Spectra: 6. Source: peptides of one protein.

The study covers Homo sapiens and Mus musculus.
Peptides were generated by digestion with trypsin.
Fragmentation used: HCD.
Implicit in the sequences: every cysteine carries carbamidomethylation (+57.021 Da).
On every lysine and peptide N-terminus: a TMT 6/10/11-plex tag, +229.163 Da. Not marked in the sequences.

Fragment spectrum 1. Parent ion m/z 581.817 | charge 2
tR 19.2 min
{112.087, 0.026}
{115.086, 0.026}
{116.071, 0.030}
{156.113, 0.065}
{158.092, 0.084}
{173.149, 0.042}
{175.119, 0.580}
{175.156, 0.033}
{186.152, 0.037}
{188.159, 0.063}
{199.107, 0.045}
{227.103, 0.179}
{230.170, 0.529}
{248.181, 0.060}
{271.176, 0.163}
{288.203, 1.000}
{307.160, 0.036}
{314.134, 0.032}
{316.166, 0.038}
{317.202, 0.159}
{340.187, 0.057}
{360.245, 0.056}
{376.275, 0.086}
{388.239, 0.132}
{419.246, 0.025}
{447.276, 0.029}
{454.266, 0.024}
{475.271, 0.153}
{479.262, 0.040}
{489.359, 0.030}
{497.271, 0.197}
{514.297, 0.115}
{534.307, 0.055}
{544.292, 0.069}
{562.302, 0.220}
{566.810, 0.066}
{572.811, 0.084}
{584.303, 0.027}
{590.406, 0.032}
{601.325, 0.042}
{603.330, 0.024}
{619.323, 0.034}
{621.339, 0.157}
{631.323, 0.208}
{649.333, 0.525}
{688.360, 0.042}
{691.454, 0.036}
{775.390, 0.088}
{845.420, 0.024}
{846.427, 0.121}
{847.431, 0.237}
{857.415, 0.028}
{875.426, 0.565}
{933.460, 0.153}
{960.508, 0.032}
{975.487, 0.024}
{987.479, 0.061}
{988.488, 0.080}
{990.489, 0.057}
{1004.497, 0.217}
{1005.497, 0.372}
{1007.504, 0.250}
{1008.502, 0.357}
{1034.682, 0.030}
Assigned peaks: 288.203 is y_2 | 175.119 is y_1 | 875.426 is b_7 | 230.170 is intact tag | 649.333 is b_5 | 847.431 is a_7 | 562.302 is b_4 | 631.323 is b_5-H2O | 497.271 is y_4-NH3 | 227.103 is int PE | 271.176 is y_2-NH3 | 317.202 is b_1 | 621.339 is a_5 | 475.271 is b_3 | 388.239 is b_2 | 846.427 is y_8 | 514.297 is y_4 | 775.390 is y_7 | 572.811 is p-H2O^2 | 158.092 is y_1-NH3 | 544.292 is b_4-H2O | 340.187 is int PEI | 360.245 is a_2 | 534.307 is a_4 | 199.107 is int PE-CO | 601.325 is y_5 | 688.360 is y_6 | 314.134 is int SPE | 447.276 is a_3 | 857.415 is b_7-H2O | 584.303 is y_5-NH3 | 112.087 is imm R-NH3
Leading candidate: SASSSPEIR [0.99]

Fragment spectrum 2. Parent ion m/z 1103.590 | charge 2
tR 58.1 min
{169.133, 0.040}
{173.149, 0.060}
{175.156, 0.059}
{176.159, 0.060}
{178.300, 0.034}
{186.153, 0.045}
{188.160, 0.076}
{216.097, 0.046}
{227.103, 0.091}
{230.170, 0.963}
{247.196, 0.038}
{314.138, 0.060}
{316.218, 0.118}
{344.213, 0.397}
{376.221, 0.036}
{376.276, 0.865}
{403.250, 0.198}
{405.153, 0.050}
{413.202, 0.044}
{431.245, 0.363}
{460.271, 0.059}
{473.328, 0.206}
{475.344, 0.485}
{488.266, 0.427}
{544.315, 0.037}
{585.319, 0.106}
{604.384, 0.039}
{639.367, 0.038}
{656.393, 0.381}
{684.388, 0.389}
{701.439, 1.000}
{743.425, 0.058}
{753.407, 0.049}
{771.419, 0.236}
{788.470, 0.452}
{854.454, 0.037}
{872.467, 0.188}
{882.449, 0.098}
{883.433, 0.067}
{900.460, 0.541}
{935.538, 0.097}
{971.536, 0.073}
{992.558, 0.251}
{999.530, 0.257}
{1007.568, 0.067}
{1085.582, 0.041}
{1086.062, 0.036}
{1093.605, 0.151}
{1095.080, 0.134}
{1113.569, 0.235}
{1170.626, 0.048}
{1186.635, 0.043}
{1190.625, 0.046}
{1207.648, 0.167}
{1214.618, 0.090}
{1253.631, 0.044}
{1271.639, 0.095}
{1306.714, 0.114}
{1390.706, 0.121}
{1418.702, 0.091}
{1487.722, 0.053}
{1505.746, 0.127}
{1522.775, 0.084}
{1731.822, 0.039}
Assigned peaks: 701.439 is y_4 | 230.170 is intact tag | 376.276 is y_1 | 900.460 is b_7 | 475.344 is y_2 | 788.470 is y_5 | 488.266 is b_3 | 344.213 is b_1 | 684.388 is b_5 | 656.393 is a_5 | 431.245 is b_2 | 999.530 is b_8 | 992.558 is y_7 | 771.419 is b_6 | 1113.569 is b_9 | 403.250 is a_2 | 872.467 is a_7 | 1207.648 is y_9 | 1093.605 is y_8 | 1095.080 is p-NH3^2 | 1505.746 is b_13 | 1390.706 is a_12 | 316.218 is a_1 | 1306.714 is y_10 | 585.319 is b_4 | 882.449 is b_7-H2O | 935.538 is y_6 | 1271.639 is b_11 | 227.103 is int PE | 1418.702 is b_12 | 1214.618 is b_10 | 971.536 is a_8 | 883.433 is b_7-NH3 | 460.271 is a_3 | 743.425 is a_6 | 1487.722 is b_13-H2O | 753.407 is b_6-H2O | 1190.625 is y_9-NH3 | 216.097 is int NT | 413.202 is int PVSE | 1253.631 is b_11-H2O | 1085.582 is a_9 | 604.384 is y_3 | 1731.822 is b_15
Leading candidate: NSGPVSEVNTGFSPEVK [0.99]

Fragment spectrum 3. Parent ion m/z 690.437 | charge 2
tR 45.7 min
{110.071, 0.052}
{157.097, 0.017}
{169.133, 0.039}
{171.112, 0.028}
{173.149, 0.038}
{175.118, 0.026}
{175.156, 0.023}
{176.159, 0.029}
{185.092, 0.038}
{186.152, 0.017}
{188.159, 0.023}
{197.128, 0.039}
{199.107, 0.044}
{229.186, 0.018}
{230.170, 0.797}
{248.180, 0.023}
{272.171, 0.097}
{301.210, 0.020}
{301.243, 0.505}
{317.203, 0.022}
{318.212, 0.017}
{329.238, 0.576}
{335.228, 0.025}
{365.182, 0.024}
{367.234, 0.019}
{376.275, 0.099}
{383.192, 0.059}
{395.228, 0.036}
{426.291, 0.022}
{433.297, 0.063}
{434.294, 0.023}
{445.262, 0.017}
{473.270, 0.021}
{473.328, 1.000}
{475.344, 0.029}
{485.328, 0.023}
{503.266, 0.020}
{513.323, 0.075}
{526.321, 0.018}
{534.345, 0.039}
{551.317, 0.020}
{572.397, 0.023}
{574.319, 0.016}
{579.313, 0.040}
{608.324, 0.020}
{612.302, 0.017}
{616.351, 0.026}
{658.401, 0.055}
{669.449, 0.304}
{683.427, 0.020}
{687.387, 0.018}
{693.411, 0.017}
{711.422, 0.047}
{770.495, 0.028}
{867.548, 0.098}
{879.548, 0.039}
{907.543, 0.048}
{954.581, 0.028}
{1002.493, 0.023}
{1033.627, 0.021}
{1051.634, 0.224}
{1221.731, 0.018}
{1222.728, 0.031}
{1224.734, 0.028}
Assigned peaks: 473.328 is y_2 | 230.170 is intact tag | 329.238 is b_1 | 301.243 is a_1 | 669.449 is y_4 | 1051.634 is y_8 | 376.275 is y_1 | 867.548 is y_6 | 513.323 is b_3 | 383.192 is int PSPT | 907.543 is b_7 | 711.422 is b_5 | 199.107 is int PT | 579.313 is int PSPTPV | 197.128 is int PV | 169.133 is int PV-CO | 879.548 is a_7 | 185.092 is int PS | 395.228 is int PTPV | 954.581 is y_7 | 770.495 is y_5 | 171.112 is int PT-CO | 335.228 is y_4^2 | 572.397 is y_3 | 485.328 is a_3 | 426.291 is b_2 | 1033.627 is y_8-H2O | 683.427 is a_5 | 526.321 is y_8^2 | 157.097 is int PS-CO | 693.411 is b_5-H2O
Leading candidate: VPSPTPVPK [0.99]

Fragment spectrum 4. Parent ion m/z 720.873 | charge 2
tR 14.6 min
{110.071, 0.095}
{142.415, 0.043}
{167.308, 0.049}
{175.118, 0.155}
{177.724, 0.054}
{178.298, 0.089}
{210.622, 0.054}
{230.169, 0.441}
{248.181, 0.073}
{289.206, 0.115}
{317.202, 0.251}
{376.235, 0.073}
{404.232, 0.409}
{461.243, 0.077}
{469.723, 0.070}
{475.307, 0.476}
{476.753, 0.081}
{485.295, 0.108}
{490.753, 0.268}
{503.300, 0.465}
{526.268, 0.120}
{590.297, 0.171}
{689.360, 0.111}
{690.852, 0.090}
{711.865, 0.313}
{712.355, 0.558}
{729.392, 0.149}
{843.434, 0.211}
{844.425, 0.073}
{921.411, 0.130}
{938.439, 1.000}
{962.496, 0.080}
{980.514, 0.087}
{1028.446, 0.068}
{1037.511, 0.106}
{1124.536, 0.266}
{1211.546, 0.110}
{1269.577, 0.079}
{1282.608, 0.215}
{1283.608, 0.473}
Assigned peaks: 938.439 is y_8 | 712.355 is y_6 | 475.307 is a_3 | 503.300 is b_3 | 230.169 is intact tag | 404.232 is b_2 | 711.865 is p-H2O^2 | 490.753 is b_7^2 | 1124.536 is y_10 | 317.202 is b_1 | 843.434 is b_6 | 590.297 is b_9^2 | 175.118 is y_1 | 729.392 is b_5 | 921.411 is y_8-NH3 | 526.268 is b_8^2 | 289.206 is a_1 | 485.295 is b_3-H2O | 1037.511 is y_9 | 110.071 is imm H | 962.496 is b_7-H2O | 461.243 is y_4 | 376.235 is a_2 | 469.723 is y_8^2
Leading candidate: SSVPENHAQSR [0.99]

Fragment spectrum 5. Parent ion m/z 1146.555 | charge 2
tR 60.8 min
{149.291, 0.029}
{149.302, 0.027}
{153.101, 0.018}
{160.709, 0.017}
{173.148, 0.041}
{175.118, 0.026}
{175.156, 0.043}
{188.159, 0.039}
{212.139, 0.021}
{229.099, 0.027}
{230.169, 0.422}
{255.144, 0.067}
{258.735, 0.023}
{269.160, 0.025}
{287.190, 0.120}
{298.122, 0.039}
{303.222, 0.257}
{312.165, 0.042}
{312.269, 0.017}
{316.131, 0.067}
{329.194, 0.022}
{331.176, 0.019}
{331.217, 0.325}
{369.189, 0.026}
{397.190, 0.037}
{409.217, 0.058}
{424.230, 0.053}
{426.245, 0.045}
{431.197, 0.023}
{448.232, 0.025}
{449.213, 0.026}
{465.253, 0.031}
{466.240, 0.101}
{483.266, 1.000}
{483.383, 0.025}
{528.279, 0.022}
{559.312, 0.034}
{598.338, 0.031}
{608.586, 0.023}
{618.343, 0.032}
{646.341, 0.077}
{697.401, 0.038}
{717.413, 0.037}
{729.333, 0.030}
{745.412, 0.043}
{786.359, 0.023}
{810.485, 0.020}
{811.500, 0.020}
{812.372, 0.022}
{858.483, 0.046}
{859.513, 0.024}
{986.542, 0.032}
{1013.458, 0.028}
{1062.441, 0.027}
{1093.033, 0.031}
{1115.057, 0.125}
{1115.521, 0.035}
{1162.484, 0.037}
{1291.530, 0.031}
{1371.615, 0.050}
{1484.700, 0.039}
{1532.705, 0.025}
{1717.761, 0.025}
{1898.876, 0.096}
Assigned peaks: 483.266 is y_5 | 230.169 is intact tag | 331.217 is b_1 | 303.222 is a_1 | 466.240 is y_5-NH3 | 646.341 is b_4 | 255.144 is y_2-NH3 | 316.131 is int PMS | 409.217 is y_4-NH3 | 858.483 is b_6 | 426.245 is y_4 | 745.412 is b_5 | 312.165 is y_3-NH3 | 298.122 is int PMS-H2O | 717.413 is a_5 | 559.312 is b_3 | 618.343 is a_4 | 986.542 is b_7 | 729.333 is y_7 | 229.099 is int PM | 175.118 is y_1 | 329.194 is y_3 | 528.279 is int PMSVL | 812.372 is y_8-CH4SO
Leading candidate: TPMSVLQQTGGSM[Oxidation]MDGPGPR [0.98]

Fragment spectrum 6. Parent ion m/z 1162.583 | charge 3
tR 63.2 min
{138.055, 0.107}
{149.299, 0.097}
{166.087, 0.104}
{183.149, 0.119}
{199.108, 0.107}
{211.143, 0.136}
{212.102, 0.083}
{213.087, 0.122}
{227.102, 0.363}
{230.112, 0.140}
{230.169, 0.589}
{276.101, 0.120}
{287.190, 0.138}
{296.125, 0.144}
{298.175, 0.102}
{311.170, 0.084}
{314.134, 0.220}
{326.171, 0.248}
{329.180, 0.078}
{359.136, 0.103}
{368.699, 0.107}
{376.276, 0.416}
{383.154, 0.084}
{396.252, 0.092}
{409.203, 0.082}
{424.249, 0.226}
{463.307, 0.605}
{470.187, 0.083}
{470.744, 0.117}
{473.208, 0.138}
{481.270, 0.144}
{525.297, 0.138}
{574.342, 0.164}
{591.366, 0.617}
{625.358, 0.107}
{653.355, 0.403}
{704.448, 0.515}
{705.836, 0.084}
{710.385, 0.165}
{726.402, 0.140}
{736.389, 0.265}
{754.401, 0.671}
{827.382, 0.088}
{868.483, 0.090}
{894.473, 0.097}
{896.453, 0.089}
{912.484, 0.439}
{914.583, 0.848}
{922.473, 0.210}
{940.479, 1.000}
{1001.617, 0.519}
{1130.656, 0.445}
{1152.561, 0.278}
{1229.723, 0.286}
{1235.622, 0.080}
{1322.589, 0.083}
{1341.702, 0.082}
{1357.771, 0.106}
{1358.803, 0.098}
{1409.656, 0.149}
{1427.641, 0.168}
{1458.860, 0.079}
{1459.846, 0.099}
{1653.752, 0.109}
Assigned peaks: 940.479 is b_6 | 914.583 is y_6 | 754.401 is b_5 | 591.366 is y_3 | 463.307 is y_2 | 230.169 is intact tag | 1001.617 is y_7 | 704.448 is y_4 | 1130.656 is y_8 | 912.484 is a_6 | 376.276 is y_1 | 653.355 is b_4 | 227.102 is int PE | 1229.723 is y_9 | 1152.561 is b_8 | 736.389 is b_5-H2O | 326.171 is int PEV | 424.249 is b_2 | 314.134 is int PDT | 922.473 is b_6-H2O | 574.342 is y_3-NH3 | 1409.656 is b_11-H2O | 296.125 is int PDT-H2O | 726.402 is a_5 | 230.112 is int TQ | 287.190 is b_1 | 473.208 is int PEVM[Oxidation] | 525.297 is b_3 | 211.143 is int PL | 213.087 is int PD | 276.101 is int M[Oxidation]Q | 183.149 is int PL-CO | 470.744 is b_6^2 | 1653.752 is b_13 | 199.108 is int PE-CO | 368.699 is b_5-H2O^2 | 625.358 is a_4 | 1357.771 is y_10 | 298.175 is int SPL | 396.252 is a_2 | 827.382 is b_13^2 | 311.170 is int TQV-H2O | 212.102 is int TQ-H2O | 329.180 is int TQV
Leading candidate: GHTQTWPDTSSPEVM[Oxidation]QTQVESPLLQSK [0.90]

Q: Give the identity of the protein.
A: Serine/arginine repetitive matrix protein 2 (Srrm2, Q8BTI8, Mus musculus).